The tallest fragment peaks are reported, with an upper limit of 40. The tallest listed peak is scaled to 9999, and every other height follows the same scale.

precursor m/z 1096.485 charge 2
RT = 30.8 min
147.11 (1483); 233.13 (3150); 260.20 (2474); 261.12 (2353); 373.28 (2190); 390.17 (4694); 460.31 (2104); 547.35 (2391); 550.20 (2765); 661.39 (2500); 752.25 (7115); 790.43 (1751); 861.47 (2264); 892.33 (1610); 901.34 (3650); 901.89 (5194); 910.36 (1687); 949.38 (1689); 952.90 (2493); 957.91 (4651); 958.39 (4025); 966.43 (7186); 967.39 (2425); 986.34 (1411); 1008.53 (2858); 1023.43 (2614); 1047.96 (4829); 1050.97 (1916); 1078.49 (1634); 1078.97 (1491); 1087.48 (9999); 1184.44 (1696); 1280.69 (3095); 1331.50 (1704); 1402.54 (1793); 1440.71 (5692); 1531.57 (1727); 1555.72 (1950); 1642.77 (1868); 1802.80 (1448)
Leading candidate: PYEC[Carbamidomethyl]SDC[Carbamidomethyl]GKSFAENSSLIK - 99%
Modifications: carbamidomethylation on C4 and carbamidomethylation on C7 | Chemical formula: C92H142N24O34S2 | Backbone bonds with an ion: 16 of 18
Matched peaks: y1 = 147.11, a2 = 233.13, y2 = 260.20, b2 = 261.12, y3 = 373.28, b3 = 390.17, y4 = 460.31, y5 = 547.35, b4 = 550.20, y6 = 661.39, b6 = 752.25, y7 = 790.43, y8 = 861.47, b16-H2O 2+ = 901.34, y16 2+ = 901.89, b16 2+ = 910.36, y17-NH3 2+ = 957.91, b17-NH3 2+ = 958.39, y17 2+ = 966.43, y9 = 1008.53, b18 2+ = 1023.43, y18 2+ = 1047.96, precursor-H2O 2+ = 1087.48, b10 = 1184.44, y12 = 1280.69, b11 = 1331.50, b12 = 1402.54, y13 = 1440.71, b13 = 1531.57, y14 = 1555.72, y15 = 1642.77, y16 = 1802.80

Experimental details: Sample conditions: run type: standard. Fragmentation mode: HCD. Origin: chemical peptide synthesis.